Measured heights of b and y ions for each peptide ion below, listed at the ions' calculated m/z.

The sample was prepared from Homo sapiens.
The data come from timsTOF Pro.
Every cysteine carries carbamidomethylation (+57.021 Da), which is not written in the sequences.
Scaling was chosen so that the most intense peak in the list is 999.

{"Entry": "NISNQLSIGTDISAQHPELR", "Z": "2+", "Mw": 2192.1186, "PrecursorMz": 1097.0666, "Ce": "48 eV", "peaks": [[288.20,373,"y2"],[514.30,464,"y4"],[557.27,818,"b5"],[651.36,222,"y5"],[670.35,353,"b6"],[757.38,747,"b7"],[779.42,444,"y6"],[850.45,151,"y7"],[870.47,464,"b8"],[927.49,394,"b9"],[937.48,585,"y8"],[1050.57,202,"y9"],[1143.56,101,"b11"],[1165.60,626,"y10"],[1256.65,999,"b12"],[1323.67,868,"y12"],[1523.78,848,"y14"]]}

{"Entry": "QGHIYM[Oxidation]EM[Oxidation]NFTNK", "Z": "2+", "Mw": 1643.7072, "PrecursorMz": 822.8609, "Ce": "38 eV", "peaks": [[261.16,624,"y2"],[323.15,999,"b3"],[362.20,597,"y3"],[436.23,486,"b4"],[509.27,333,"y4"],[599.29,624,"b5"],[770.35,611,"y6"],[899.39,180,"y7"],[1209.49,971,"y9"],[1322.58,652,"y10"],[1384.57,555,"b11"]]}

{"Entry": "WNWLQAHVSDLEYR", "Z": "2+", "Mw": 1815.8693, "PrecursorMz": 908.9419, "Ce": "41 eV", "peaks": [[301.13,458,"b2"],[467.22,241,"y3"],[487.21,391,"b3"],[580.31,350,"y4"],[600.29,624,"b4"],[695.34,441,"y5"],[728.35,558,"b5"],[782.37,999,"y6"],[799.39,425,"b6"],[881.44,350,"y7"],[936.45,375,"b7"],[1018.50,225,"y8"],[1035.52,191,"b8"],[1089.53,466,"y9"],[1217.59,491,"y10"],[1516.75,308,"y12"]]}

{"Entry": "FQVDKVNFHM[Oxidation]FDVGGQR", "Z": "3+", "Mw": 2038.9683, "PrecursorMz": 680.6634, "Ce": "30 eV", "peaks": [[276.13,343,"b2"],[375.20,204,"b3"],[417.22,525,"y4"],[463.21,802,"y8(2+)"],[516.29,671,"y5"],[531.74,759,"y9(2+)"],[558.29,445,"b9(2+)"],[618.32,197,"b5"],[631.32,875,"y6"],[631.80,948,"b10(2+)"],[662.30,423,"y11(2+)"],[705.34,401,"b11(2+)"],[711.83,525,"y12(2+)"],[717.39,182,"b6"],[762.85,277,"b12(2+)"],[775.88,489,"y13(2+)"],[778.38,445,"y7"],[812.38,277,"b13(2+)"],[831.44,306,"b7"],[833.39,460,"y14(2+)"],[882.93,999,"y15(2+)"],[925.42,663,"y8"],[978.50,190,"b8"],[1062.48,460,"y9"],[1115.56,241,"b9"],[1209.55,387,"y10"]]}

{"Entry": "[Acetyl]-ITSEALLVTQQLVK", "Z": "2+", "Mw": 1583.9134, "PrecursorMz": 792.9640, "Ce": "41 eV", "peaks": [[246.18,252,"y2"],[257.15,828,"b2"],[344.18,156,"b3"],[359.27,163,"y3"],[473.22,728,"b4"],[487.32,542,"y4"],[544.26,999,"b5"],[615.38,290,"y5"],[657.35,431,"b6"],[716.43,386,"y6"],[770.43,279,"b7"],[815.50,293,"y7"],[869.50,197,"b8"],[928.58,717,"y8"],[970.55,145,"b9"],[1041.67,215,"y9"],[1098.60,160,"b10"],[1112.70,334,"y10"],[1226.66,186,"b11"],[1241.75,227,"y11"],[1328.78,126,"y12"],[1429.83,212,"y13"]]}